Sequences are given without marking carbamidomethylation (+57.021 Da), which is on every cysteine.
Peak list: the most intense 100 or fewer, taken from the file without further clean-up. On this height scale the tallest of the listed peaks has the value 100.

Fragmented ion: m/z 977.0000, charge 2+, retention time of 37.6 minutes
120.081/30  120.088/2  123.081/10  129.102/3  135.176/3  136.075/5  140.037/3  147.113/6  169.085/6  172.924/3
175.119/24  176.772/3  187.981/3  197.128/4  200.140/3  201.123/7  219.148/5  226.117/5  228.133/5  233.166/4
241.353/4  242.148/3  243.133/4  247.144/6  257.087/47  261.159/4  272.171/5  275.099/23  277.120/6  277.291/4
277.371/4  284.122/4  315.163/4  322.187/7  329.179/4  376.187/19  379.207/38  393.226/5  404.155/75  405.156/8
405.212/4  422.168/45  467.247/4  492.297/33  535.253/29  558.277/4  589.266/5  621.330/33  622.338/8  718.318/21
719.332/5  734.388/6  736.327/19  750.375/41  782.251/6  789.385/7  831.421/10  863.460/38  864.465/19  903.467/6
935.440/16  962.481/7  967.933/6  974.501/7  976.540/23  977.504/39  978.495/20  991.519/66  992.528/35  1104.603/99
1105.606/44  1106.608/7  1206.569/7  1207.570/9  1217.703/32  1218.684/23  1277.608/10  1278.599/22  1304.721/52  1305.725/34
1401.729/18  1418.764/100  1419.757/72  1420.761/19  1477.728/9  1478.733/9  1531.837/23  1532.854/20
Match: (carb)-SGSFINSLLQLEELGFR 0.90
PTMs: carbamylation on the N-terminus
Monoisotopic mass: 1952.0003 Da
Precursor mass error: -7.6 ppm
Protein match: Telomere-associated protein RIF1 (RIF1, Q5UIP0)
Neutral mass: 1951.985 Da
Fragment ions: imm F at 120.081; y_1 at 175.119; IN-28 internal at 200.140; SL internal at 201.123; IN internal at 228.133; FI-28 internal at 233.166; LQ internal at 242.148; LE internal at 243.133; b_3-18 at 257.087; FI internal at 261.159; b_3 at 275.099; y_2 at 322.187; y_3 at 379.207; b_4-18 at 404.155; b_4-18+i at 405.156; GSFI internal at 405.212; b_4 at 422.168; y_4 at 492.297; b_5 at 535.253; y_5 at 621.330; y_5+i at 622.338; b_7-18 at 718.318; b_7 at 736.327; y_6 at 750.375; y_7 at 863.460; y_7+i at 864.465; y_16-17^2 at 903.467; b_9 at 962.481; y_8-17 at 974.501; y_8 at 991.519; y_8+i at 992.528; y_9 at 1104.603; y_9+i at 1105.606; y_9+2i at 1106.608; y_10 at 1217.703; y_11 at 1304.721; y_11+i at 1305.725; y_12-17 at 1401.729; y_12 at 1418.764; y_12+i at 1419.757; y_12+2i at 1420.761; y_13 at 1531.837

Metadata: The sample is from Homo sapiens. Conditions of this sample: run type: fraction series; strain: HEK293; material: cells; fraction: 04. Enzymatic digestion was performed using trypsin. Dissociation method: HCD.